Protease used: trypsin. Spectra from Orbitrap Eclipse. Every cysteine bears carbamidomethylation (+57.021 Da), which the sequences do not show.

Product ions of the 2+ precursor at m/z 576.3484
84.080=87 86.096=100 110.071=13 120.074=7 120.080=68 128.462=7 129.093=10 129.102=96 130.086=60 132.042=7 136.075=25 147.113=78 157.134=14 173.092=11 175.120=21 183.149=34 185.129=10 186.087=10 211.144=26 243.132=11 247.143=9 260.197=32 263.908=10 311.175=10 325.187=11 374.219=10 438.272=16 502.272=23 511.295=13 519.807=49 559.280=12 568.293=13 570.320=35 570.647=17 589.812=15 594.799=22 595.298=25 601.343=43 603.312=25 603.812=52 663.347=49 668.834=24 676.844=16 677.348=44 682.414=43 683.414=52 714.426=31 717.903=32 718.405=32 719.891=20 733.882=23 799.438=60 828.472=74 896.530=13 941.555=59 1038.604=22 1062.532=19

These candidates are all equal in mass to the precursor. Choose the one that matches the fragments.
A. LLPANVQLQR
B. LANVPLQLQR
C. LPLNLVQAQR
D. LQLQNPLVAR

LPLNLVQAQR, choice C. Matched ions (b and y): 4 for A, 4 for B, 11 for C and 3 for D.

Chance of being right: 99%
Fragment ions:
mz,ion
86.096,L/I immonium
828.472,y7
941.555,y8
519.807,y9(2+)
601.343,y5
183.149,a2
714.426,y6
211.144,b2
502.272,y4
1038.604,y9
175.120,y1
438.272,b4
511.295,y9-NH3(2+)
325.187,int. PLN
374.219,y3